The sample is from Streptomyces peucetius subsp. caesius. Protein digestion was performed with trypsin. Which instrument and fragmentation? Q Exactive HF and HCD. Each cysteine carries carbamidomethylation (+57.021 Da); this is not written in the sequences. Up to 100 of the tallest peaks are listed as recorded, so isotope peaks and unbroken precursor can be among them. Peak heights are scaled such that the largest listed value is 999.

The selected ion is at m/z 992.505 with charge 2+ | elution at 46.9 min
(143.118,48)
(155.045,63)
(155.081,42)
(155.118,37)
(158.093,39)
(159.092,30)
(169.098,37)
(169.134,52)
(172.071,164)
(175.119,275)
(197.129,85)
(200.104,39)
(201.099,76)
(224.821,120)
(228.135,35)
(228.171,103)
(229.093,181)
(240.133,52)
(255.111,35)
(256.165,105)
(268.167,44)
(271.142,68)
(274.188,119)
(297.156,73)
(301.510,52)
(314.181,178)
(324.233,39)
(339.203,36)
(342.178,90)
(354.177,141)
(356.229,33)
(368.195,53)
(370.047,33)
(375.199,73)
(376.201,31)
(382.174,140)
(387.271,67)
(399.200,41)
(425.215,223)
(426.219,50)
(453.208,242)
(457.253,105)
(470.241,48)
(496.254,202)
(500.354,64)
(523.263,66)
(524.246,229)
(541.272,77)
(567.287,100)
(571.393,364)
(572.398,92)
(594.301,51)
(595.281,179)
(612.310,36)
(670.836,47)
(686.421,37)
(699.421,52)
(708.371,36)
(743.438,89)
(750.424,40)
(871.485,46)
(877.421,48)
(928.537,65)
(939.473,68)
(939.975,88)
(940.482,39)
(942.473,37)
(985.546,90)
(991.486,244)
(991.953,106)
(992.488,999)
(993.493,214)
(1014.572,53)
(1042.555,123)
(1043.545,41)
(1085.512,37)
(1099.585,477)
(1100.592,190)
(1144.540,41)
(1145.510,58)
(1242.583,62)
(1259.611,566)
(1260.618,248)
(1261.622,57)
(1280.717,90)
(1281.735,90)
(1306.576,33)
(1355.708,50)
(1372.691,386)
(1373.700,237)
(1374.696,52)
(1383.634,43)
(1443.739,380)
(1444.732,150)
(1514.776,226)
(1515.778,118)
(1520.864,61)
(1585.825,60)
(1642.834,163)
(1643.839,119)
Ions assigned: no assignments
Candidate peptides: no confident match
Precursor neutral mass: 1982.995 Da